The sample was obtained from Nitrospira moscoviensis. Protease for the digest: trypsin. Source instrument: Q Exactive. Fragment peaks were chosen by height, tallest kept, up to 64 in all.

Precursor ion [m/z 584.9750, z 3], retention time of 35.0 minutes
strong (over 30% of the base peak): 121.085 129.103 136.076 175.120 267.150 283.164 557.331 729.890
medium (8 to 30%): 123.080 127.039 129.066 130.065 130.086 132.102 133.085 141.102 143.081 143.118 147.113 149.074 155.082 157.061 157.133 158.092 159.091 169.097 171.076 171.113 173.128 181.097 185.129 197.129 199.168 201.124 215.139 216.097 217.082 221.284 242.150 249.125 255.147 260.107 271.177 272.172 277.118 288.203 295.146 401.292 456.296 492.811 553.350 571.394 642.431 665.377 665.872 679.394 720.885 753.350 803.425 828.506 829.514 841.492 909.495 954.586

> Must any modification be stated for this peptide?
None.

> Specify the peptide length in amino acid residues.
Its length is 14 residues.

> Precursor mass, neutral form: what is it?
From (m/z − 1.00728) × 3 we get 1751.903 Da.

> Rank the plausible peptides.
- FFETDERWAGLILR (99%)

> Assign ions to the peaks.
175.120: y1
288.203: y2
401.292: y3
571.394: y5
642.431: y6
828.506: y7
492.811: y8^2
557.331: y9^2
729.890: y12^2
803.425: y13^2
295.146: b2
158.092: y1-17
271.177: y2-17
720.885: y12-18^2
267.150: a2
242.150: internal AGL
159.091: W immonium

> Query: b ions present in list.
b2.

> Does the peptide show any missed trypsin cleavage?
Yes, 1; the enzyme did not cut after R7.

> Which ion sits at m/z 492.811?
Ion y8^2 is the peak at m/z 492.811: the last 8 residues (RWAGLILR), charge 2+.